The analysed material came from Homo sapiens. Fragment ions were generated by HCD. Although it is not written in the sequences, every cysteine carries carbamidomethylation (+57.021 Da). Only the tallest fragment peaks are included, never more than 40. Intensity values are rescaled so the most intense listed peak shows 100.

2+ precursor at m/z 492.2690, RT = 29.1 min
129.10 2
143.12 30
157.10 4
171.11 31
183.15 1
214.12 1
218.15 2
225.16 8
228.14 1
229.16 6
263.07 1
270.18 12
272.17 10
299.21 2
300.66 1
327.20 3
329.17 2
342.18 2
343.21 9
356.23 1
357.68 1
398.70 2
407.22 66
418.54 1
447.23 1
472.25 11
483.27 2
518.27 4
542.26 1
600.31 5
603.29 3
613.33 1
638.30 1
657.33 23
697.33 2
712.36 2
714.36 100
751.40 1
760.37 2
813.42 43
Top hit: GIVGGQEAPR
Match probability: 0.99
PTMs: none | Formula: C41H70N14O14 | Theoretical neutral mass: 982.5196 Da | Mass error: +3.9 ppm | Matched intensity: 91% | Cleavages seen: 7 of 9 | Order taken from the database: G1-I2, P9-R10
Peak annotations: 272.17 [y2+] | 343.21 [y3+] | 472.25 [y4+] | 600.31 [y5+] | 300.66 [y5++] | 657.33 [y6+] | 329.17 [y6++] | 714.36 [y7+] | 357.68 [y7++] | 813.42 [y8+] | 407.22 [y8++] | 171.11 [b2+] | 270.18 [b3+] | 327.20 [b4+] | 712.36 [b8+] | 697.33 [y7-NH3+] | 398.70 [y8-NH3++] | 143.12 [a2+] | 299.21 [a4+] | 483.27 [parent-H2O++] | 129.10 [internal VG-CO] | 157.10 [internal VG] | 214.12 [internal VGG] | 342.18 [internal VGGQ]